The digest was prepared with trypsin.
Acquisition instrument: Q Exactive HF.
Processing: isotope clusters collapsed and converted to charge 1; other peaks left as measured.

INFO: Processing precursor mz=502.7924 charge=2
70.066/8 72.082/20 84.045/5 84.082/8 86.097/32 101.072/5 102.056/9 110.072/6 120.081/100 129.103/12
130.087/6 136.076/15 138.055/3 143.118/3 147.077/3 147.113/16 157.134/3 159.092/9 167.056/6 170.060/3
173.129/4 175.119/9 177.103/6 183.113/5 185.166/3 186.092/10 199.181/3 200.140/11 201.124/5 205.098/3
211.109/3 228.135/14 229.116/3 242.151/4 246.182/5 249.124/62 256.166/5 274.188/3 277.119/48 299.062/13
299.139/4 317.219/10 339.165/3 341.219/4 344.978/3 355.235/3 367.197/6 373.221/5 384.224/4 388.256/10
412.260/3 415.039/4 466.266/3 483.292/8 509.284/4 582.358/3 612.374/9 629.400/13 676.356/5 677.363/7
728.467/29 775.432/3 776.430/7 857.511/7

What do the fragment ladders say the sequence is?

Precursor at m/z 502.7924 and 2+, hence neutral mass 1003.570 Da.

y series from the C-terminal end, starting value H2O + H+ (19.018):
y1 147.113: +128.095 = K
y2 246.182: +99.069 = V
y3 317.219: +71.037 = A
y4 388.256: +71.037 = A
y6 629.400: +241.144 = a gap that fits L/I + Q (order open)
y7 728.467: +99.067 = V
y8 857.511: +129.044 = E
End of the y ladder to MH+: 147.07 = F

Partial sequence: FEV[241.144 Da]AAVK.

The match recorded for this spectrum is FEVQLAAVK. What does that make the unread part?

QL accounts for the 241.144 gap (calc. 241.143).
Calculated mass 1003.570 Da; observed 1003.570 Da.

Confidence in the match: 0.99
Peak identities: 72.082: imm(V), 84.045: imm(E-H2O), 84.082: imm(K-NH3), 86.097: imm(L/I), 101.072: imm(Q), 102.056: imm(E), 120.081: imm(F), 129.103: y1-H2O, 130.087: y1-NH3, 147.113: y1, 200.140: int. VQ-CO, 228.135: int. VQ, 242.151: int. QL, 246.182: y2, 249.124: a2, 256.166: int. LAA, 277.119: b2, 317.219: y3, 341.219: int. VQL, 355.235: int. LAAV, 384.224: int. QLAA, 388.256: y4, 612.374: y6-NH3, 629.400: y6, 728.467: y7, 857.511: y8